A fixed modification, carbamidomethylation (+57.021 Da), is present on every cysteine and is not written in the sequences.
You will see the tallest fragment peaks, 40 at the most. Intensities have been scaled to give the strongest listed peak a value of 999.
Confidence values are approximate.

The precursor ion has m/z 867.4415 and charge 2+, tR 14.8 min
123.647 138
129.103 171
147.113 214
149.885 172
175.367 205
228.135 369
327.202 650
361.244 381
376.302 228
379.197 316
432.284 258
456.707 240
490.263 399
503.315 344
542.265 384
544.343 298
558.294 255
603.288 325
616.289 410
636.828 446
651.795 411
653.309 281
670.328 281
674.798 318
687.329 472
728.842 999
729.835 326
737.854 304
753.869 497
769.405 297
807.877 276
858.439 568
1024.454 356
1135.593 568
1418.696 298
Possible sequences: {"LNFSHGTHEAHAATIK": "99%"}
Modified residues: none
Molecular formula: C76H116N24O23
Share of listed intensity explained: 51%
Cleavages seen: 8 of 15
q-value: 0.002
Neutral mass: 1732.868 Da
Order not fixed by the main ion series: L1-N2, F3-S4, G6-H11
Marked peaks: y1-H2O = 129.103, y1 = 147.113, b2 = 228.135, y3 = 361.244, y4 = 432.284, y5 = 503.315, b11++ = 616.289, y12++ = 636.828, b12++ = 651.795, b13++ = 687.329, b14-H2O++ = 728.842, b14++ = 737.854, y14++ = 753.869, precursor-H2O++ = 858.439, y11 = 1135.593

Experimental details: Protease for the digest: trypsin. For these spectra the fragmentation method was HCD.